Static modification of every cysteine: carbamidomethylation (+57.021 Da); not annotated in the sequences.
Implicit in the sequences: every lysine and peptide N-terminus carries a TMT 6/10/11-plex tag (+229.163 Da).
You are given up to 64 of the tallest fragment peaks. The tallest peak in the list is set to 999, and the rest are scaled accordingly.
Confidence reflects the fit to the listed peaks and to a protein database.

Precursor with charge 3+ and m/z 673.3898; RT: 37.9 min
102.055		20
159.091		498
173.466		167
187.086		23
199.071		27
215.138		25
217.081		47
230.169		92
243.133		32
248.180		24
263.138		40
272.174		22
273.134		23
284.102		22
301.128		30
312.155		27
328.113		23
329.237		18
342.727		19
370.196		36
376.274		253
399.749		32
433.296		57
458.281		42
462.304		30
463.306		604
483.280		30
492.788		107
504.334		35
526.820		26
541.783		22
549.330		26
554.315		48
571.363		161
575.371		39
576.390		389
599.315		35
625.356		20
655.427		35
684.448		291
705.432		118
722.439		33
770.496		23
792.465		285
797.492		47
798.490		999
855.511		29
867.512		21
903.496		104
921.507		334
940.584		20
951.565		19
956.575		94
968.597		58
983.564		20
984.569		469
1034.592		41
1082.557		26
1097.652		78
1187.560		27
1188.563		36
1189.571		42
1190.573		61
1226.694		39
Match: VELINWIESELSK (confidence 99%)
Calculated monoisotopic mass: 2017.1501 Da; Matched intensity: 79%; Protein: Uncharacterized protein (CTHT_0009480, G0S0C0); Protein positions: 234-246; Observed mass: 2017.148 Da; Residues whose order the peaks leave open: none
Peak identities: b5 798.490 | y2 463.306 | imm. W 159.091 | b6 984.569 | y3 576.390 | y6 921.507 | b4 684.448 | y5 792.465 | y1 376.274 | b3 571.363 | y4 705.432 | y6-18 903.496 | a6 956.575 | whole tag 230.169 | b7 1097.652 | int. ES 217.081 | b2 458.281 | y7 1034.592 | b8 1226.694 | int. EL 243.133 | int. NW 301.128 | int. ES-18 199.071 | int. EL-28 215.138 | int. NW-28 273.134 | a5 770.496 | imm. E 102.055 | b1 329.237

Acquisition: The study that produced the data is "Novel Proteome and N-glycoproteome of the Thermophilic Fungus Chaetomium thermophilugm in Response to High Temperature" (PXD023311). Biological source: Thermochaetoides thermophila. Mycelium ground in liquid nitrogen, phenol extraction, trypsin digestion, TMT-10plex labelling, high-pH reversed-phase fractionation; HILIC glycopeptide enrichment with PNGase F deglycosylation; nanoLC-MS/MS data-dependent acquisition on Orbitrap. Digestion enzyme: trypsin. Acquisition details: instrument Q Exactive Plus, fragmentation HCD.